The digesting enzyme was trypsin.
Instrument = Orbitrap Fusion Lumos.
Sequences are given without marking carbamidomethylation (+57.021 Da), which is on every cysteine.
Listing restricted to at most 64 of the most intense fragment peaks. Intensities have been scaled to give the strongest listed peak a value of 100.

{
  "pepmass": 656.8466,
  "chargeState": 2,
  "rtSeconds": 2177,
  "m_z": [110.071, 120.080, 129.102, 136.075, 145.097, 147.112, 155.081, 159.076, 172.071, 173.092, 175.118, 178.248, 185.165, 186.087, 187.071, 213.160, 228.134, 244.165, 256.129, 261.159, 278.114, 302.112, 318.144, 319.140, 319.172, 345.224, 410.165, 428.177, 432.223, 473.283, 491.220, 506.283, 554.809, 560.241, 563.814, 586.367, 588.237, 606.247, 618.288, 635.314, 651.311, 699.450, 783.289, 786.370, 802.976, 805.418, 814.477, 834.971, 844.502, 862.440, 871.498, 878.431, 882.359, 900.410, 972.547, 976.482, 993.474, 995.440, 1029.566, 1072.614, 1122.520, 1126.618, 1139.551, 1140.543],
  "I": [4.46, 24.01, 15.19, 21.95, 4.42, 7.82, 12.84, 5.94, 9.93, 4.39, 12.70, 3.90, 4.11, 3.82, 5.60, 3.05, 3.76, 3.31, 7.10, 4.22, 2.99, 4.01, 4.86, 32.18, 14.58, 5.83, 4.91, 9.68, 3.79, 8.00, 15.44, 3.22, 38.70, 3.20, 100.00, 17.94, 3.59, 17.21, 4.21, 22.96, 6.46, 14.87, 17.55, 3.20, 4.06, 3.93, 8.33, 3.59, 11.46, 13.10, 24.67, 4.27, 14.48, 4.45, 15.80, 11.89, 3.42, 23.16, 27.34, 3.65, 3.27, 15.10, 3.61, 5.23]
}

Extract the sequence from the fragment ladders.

The uncharged mass of the precursor at m/z 656.8466 (2+) is 1311.679 Da.

We read the y series from the C-terminus, starting from water plus a proton (19.018):
y1 175.118: +156.100 = R
y3 345.224: +170.106 = maybe A + V, or G + L/I; order not shown
y4 473.283: +128.059 = Q
y5 586.367: +113.084 = L/I
y6 699.450: +113.083 = L/I
y7 814.477: +115.027 = D
y8 871.498: +57.021 = G
y9 972.547: +101.049 = T
y10 1029.566: +57.019 = G
y11 1126.618: +97.052 = P
Between the last y ion and the whole peptide (MH+): 186.07 = maybe W, or A + D, or E + G; order not shown

These singly charged ions give only part of the sequence: <gap 186.07>PGTGDLLQ<gap 170.106>R. L = Leu or Ile.

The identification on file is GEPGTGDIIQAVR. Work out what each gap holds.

186.07 Da is GE, whose residues add up to 186.064.
170.106 Da is AV, whose residues add up to 170.106.
Total: 1311.678 Da calculated, 1311.679 Da from the precursor.

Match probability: 99%
Assigned peaks:
155.08  int PG
159.08  a2
175.12  y1
187.07  b2
256.13  a3
345.22  y3
428.18  int PGTGD
473.28  y4
506.28  y10-H2O++
554.81  y11-H2O++
563.81  y11++
586.37  y5
699.45  y6
814.48  y7
871.50  y8
972.55  y9
1029.57  y10
1126.62  y11